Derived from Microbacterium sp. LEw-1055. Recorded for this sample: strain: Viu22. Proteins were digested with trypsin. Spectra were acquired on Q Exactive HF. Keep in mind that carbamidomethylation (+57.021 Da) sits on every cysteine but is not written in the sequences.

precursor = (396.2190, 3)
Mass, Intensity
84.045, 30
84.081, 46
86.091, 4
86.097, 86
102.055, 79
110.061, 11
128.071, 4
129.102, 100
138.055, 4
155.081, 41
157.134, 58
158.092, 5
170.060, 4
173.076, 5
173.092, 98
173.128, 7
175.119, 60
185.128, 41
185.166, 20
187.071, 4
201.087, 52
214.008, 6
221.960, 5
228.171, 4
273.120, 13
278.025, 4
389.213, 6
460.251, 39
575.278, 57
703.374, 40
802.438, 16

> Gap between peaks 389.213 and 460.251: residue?
The gap equals 71.038 and corresponds to alanine (A), which has a residue mass of 71.037.

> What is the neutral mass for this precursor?
From (m/z − 1.00728) × 3 we get 1185.635 Da.

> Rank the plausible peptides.
AEALVKDAVDR
Match probability: 99%

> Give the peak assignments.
{"a2": 173.092, "immonium L/I": 86.097, "immonium E": 102.055, "y1": 175.119, "AL-CO internal": 157.134, "y5": 575.278, "b2": 201.087, "immonium K-NH3": 84.081, "AL internal": 185.128, "y6": 703.374, "y4": 460.251, "immonium E-H2O": 84.045, "y7": 802.438, "y2-NH3": 273.120, "y3": 389.213, "y1-NH3": 158.092, "VK internal": 228.171, "DA internal": 187.071}

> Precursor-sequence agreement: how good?
The theoretical m/z is 396.2191, which gives an error of -0.2 ppm.

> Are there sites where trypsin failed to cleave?
1, C-terminal to K6.

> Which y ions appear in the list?
y1, y3, y4, y5, y6 and y7.